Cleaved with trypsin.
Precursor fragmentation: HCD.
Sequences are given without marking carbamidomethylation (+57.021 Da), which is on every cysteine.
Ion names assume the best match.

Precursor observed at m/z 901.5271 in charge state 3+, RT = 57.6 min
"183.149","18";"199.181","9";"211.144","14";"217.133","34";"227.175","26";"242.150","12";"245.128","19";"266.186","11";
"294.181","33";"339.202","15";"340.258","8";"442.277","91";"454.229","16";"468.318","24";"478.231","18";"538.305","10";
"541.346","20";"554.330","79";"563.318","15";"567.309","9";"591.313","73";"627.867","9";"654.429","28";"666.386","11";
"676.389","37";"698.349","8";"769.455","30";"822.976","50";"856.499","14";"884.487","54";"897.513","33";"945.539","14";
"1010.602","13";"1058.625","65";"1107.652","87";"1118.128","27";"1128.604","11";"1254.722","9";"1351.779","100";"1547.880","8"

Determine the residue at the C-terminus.
Arginine [R].

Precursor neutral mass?
2701.559 Da, from (m/z − 1.00728) × 3.

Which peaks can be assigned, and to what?
y4 442.277
y5 541.346
y6 654.429
y7 769.455
y8 897.513
y9 1010.602
y10 1107.652
y10(2+) 554.330
y11 1254.722
y11(2+) 627.867
y12(2+) 676.389
y14 1547.880
y15(2+) 822.976
y21(2+) 1118.128
b2 227.175
b3 340.258
b4 468.318
b9 945.539
b10 1058.625
a2 199.181
p(2+) 1351.779
int LP-CO 183.149
int LP 211.144
int PF-CO 217.133
int LQ 242.150
int PF 245.128
int PPV 294.181
int LQP 339.202
int PLQD 454.229
int PPGPE 478.231
int PPVPF 538.305
int PLQDL 567.309
int PPGPEL 591.313
int PLQDLV 666.386
int PFPLQD 698.349

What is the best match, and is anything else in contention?
  LLLQPPGPELPPVPFPLQDLVPLGR	confident

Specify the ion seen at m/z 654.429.
The identity of the m/z 654.429 peak is y6: the last 6 residues (LVPLGR), charge 1+.

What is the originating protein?
Suppressor of cytokine signaling 7 (SOCS7, O14512), residues 150 to 174.

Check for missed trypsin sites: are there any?
Count: 0.